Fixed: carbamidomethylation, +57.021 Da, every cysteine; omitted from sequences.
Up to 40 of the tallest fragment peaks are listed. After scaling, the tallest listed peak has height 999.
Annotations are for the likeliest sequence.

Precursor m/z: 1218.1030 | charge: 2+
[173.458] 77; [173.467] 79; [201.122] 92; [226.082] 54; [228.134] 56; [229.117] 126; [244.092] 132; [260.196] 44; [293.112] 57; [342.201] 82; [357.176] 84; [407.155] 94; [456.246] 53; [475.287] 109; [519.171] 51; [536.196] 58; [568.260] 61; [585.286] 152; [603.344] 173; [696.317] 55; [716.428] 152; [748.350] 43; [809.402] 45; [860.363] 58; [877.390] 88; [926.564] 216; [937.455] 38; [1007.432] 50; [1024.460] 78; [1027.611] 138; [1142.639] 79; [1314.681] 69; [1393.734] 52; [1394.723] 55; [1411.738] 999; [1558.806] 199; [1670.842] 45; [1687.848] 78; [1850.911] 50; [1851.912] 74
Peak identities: [(260.196, "y2 +LK"), (475.287, "y5 +GSA"), (603.344, "y6 +Q"), (716.428, "y7 +I"), (926.564, "y9 +PI"), (1027.611, "y10 +T"), (1142.639, "y11 +D"), (1314.681, "y13 +GD"), (1411.738, "y14 +P"), (1558.806, "y15 +F"), (1687.848, "y16 +E"), (1850.911, "y17 +Y"), (229.117, "b2 +DL"), (342.201, "b3 +L"), (456.246, "b4 +N"), (585.286, "b5 +E"), (748.350, "b6 +Y"), (877.390, "b7 +E"), (1024.460, "b8 +F"), (1393.734, "y14-H2O"), (1394.723, "y14-NH3"), (568.260, "b5-NH3"), (860.363, "b7-NH3"), (1007.432, "b8-NH3"), (201.122, "a2"), (226.082, "internal NE-H2O"), (228.134, "internal LN"), (244.092, "internal NE"), (293.112, "internal EY"), (357.176, "internal LNE"), (407.155, "internal NEY"), (536.196, "internal NEYE"), (1851.912, "y17+i")]
Interpretation: DLLNEYEFPGDDTPIIQGSALK - 0.99
Modifications: none; Theoretical neutral mass: 2434.1904 Da; Explained intensity: 91%

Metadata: The protease used was trypsin. Acquisition: HCD on Orbitrap Fusion.